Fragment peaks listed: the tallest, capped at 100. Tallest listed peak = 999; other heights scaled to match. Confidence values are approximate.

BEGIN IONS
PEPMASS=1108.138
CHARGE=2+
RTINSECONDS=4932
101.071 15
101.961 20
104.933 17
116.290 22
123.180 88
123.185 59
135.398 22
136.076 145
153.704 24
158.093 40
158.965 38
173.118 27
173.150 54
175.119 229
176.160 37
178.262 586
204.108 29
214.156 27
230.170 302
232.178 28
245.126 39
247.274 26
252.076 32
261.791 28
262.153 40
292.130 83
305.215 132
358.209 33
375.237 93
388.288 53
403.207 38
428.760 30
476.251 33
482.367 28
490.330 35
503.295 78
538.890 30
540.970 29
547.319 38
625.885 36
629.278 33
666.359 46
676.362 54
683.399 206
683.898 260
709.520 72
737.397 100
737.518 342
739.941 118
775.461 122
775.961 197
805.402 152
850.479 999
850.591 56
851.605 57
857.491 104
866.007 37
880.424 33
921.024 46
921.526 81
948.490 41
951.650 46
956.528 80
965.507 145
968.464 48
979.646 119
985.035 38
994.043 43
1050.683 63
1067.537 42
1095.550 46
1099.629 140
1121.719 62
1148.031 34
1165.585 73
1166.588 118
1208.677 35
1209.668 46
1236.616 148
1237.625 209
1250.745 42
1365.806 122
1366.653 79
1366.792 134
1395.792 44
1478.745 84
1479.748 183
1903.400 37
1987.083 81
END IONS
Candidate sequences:
1) [+304.2071]-K[+304.2071]LEAAEDIAYQLSR - 99%
Molecular formula: C86[13C]14H165N21[15N]4O30 | Monoisotopic mass: 2214.2505 Da | Intensity explained: 57% | Bonds covered: 12 of 13 | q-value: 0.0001 | Stretches of unproven order: L2-E3
Fragment assignments: imm Q (101.071), imm Y (136.076), y1-17 (158.093), y1 (175.119), y2-17 (245.126), y2 (262.153), internal YQ (292.130), intact tag (305.215), y3-17 (358.209), y3 (375.237), internal IAYQ (476.251), y4 (503.295), y5 (666.359), b7^2+ (683.399), b7^2+ isotope (683.898), a1 (709.520), y6 (737.397), b1 (737.518), b8^2+ (739.941), b9^2+ (775.461), b9^2+ isotope (775.961), y7 (850.479), b11^2+ (921.024), b11^2+ isotope (921.526), y8-17 (948.490), a3 (951.650), y8 (965.507), b3 (979.646), b4 (1050.683), precursor-17^2+ (1099.629), b5 (1121.719), y10 (1165.585), y11 (1236.616), y11 isotope (1237.625), y13 (1478.745)

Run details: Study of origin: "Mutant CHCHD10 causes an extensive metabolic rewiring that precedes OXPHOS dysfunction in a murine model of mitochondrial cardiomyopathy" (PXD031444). The sample was prepared from Mus musculus. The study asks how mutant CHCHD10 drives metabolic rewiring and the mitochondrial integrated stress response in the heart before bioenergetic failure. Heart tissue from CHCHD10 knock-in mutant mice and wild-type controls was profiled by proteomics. Experimental condition: material: heart. Digestion protease: trypsin. Spectra were acquired by HCD fragmentation; the instrument was Orbitrap Fusion Lumos.